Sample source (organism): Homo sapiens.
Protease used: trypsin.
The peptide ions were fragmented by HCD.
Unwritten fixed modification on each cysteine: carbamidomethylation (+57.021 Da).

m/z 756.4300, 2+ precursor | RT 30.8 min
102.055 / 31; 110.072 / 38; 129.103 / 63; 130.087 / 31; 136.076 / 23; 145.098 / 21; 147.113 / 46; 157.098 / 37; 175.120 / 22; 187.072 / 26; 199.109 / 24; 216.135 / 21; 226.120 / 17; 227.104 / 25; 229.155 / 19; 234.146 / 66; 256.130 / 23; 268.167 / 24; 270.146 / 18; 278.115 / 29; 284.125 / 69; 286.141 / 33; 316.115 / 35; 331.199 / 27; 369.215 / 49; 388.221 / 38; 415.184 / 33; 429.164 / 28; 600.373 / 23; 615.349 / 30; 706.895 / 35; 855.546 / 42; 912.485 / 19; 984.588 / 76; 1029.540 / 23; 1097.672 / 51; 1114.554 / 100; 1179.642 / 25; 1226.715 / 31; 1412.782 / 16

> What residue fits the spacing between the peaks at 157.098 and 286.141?
The distance between the peaks is 129.043, which fits the residue mass of glutamine (Q) with deamidation, 129.043.

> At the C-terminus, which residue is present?
K (lysine).

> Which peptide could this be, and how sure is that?
VGQ[Deamidated]EIEVRPGIVSK
Estimated confidence: firm
Close rivals: none in contention

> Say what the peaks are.
147.113 = y1; 234.146 = y2; 600.373 = y6; 855.546 = y8; 984.588 = y9; 1097.672 = y10; 1226.715 = y11; 1412.782 = y13; 706.895 = y13²⁺; 157.098 = b2; 286.141 = b3; 415.184 = b4; 912.485 = b8; 1179.642 = b11; 130.087 = y1-NH3; 216.135 = y2-H2O; 129.103 = a2; 187.072 = int. GQ[Deamidated]; 268.167 = int. PGI; 316.115 = int. GQ[Deamidated]E; 102.055 = immonium E